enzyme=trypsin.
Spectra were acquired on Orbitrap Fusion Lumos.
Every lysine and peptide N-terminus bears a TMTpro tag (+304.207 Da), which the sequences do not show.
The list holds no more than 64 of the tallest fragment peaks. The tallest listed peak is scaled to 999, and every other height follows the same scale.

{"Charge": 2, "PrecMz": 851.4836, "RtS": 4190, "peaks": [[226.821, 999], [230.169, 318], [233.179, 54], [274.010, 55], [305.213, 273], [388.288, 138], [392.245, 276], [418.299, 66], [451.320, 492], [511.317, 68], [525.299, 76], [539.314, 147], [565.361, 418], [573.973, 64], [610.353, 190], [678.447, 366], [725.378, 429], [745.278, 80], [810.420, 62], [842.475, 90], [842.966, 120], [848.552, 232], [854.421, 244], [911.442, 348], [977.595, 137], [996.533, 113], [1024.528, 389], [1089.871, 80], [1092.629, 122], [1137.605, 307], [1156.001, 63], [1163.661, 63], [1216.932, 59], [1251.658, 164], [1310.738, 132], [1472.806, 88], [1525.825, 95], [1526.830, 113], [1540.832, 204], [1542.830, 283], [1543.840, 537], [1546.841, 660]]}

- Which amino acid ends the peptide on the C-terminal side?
  K (lysine).

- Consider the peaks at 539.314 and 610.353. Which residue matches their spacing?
  The gap is 71.039, which matches alanine (A), residue mass 71.037.

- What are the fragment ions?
  451.320: y1 +K; 565.361: y2 +N; 678.447: y3 +L; 848.552: y5 +GL; 977.595: y6 +E; 1092.629: y7 +D; 1163.661: y8 +A; 1310.738: y9 +F; 392.245: b1 +S; 539.314: b2 +F; 610.353: b3 +A; 725.378: b4 +D; 854.421: b5 +E; 911.442: b6 +G; 1024.528: b7 +L; 1137.605: b8 +L; 1251.658: b9 +N; 511.317: a2; 996.533: a7; 842.475: precursor-H2O^2; 842.966: precursor-NH3^2; 305.213: cleaved tag

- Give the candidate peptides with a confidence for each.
  SFADEGLLNK
P(correct): 99%

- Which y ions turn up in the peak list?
  y1, y2, y3, y5, y6, y7, y8 and y9.